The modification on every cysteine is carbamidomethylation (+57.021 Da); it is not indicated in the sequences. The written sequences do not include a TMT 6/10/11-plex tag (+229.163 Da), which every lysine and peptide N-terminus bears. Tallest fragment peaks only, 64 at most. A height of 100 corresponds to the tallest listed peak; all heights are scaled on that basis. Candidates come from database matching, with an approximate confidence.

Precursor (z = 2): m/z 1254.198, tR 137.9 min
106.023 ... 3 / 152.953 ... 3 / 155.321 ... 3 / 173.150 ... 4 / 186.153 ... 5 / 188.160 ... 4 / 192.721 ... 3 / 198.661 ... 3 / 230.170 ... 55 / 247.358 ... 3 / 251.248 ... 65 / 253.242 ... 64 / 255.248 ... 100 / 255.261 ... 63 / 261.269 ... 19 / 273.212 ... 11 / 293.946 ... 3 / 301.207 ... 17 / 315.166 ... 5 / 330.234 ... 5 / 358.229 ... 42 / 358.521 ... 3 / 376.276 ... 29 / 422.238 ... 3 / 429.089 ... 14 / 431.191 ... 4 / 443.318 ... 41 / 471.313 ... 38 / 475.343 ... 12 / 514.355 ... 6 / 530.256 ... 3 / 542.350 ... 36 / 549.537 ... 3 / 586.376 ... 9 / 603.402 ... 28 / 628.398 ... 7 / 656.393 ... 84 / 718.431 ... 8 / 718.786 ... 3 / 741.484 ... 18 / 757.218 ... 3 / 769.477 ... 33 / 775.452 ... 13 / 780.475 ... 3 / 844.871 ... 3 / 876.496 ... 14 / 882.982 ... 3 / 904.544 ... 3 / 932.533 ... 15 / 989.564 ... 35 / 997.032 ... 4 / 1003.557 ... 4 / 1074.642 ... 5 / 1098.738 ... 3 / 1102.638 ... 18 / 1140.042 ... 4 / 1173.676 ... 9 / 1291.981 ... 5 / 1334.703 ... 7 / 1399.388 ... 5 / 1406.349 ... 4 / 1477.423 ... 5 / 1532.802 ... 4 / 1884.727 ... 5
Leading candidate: AGIANLYGIAGSTNVTGDQVK
How sure: near certain
Mods: only the fixed ones
Chemical formula: C104[13C]8H185N27[15N]2O35
Intensity explained: 58%
Bond coverage: 16 of 20
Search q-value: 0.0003
Observed mass: 2506.381 Da
Order taken from the database: G11-V15
Marked peaks:
mz,ion
376.28,y1
475.34,y2
603.40,y3
718.43,y4
775.45,y5
876.50,y6
1334.70,y11
301.21,b1
358.23,b2
471.31,b3
542.35,b4
656.39,b5
769.48,b6
932.53,b7
989.56,b8
1102.64,b9
1173.68,b10
586.38,y3-NH3
273.21,a1
330.23,a2
443.32,a3
514.36,a4
628.40,a5
741.48,a6
904.54,a7
315.17,internal-TNV
230.17,intact tag

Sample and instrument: The sample material stems from Cyprinodon variegatus. The proteins had been digested by trypsin. Acquired on LTQ Orbitrap Elite.